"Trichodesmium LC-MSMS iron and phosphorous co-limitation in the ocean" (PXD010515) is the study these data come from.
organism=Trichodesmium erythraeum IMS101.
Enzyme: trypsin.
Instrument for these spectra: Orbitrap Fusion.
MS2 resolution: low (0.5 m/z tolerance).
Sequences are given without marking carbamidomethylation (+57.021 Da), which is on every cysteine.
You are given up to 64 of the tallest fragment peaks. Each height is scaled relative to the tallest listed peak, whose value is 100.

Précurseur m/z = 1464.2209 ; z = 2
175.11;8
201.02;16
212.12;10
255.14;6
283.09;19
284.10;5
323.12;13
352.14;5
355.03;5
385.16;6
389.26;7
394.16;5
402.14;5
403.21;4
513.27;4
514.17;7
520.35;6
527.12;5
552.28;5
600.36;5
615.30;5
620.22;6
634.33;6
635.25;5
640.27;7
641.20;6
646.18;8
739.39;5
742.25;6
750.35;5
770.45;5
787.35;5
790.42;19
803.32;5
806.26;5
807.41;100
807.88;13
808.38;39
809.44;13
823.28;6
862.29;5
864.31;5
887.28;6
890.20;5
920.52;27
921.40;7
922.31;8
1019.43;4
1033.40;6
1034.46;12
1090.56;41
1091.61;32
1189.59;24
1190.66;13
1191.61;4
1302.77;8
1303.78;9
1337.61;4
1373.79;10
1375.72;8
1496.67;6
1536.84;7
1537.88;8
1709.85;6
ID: DIEPNAFTDTN(deam)GDYAIVGLLPGTYTLR 40%
Precursor neutral mass: 2926.427 Da
Ions assigned: y1 at 175.11, a2 at 201.02, b2-NH3 at 212.12, y3 at 389.26, b6 at 640.27, b7-NH3 at 770.45, b7 at 787.35, y7-NH3 at 790.42, y7 at 807.41, y8 at 920.52, y8 isotope at 921.40, y10 at 1090.56, y10 isotope at 1091.61, y11 at 1189.59, y11 isotope at 1190.66, y12 at 1302.77, y13 at 1373.79, y14 at 1536.84, y14 isotope at 1537.88